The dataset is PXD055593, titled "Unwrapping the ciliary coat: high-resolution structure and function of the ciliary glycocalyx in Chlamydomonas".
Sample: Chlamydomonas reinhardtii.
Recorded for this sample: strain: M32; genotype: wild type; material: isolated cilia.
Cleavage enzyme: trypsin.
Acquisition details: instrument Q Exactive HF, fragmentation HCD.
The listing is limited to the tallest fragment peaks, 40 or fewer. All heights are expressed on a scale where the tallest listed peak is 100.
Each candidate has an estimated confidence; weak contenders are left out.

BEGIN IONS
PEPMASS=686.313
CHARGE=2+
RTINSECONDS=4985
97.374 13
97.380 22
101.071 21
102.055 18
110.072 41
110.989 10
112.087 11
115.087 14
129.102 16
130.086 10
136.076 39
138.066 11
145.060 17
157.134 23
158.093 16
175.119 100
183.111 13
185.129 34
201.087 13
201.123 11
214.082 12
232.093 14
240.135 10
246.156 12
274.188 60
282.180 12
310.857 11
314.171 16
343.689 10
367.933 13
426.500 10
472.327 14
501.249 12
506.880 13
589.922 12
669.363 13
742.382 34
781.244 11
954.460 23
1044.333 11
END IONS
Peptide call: SGSADPDHWIMR (likely)
Observed mass: 1370.611 Da
Peak annotations:
- y_1 +R, 175.119
- y_5, 742.382
- y_7 +PD, 954.460
- b_2 +SG, 145.060
- b_3 +S, 232.093
- y_1-17, 158.093
- b_3-18, 214.082
- imm. H, 110.072
- imm. R-17, 112.087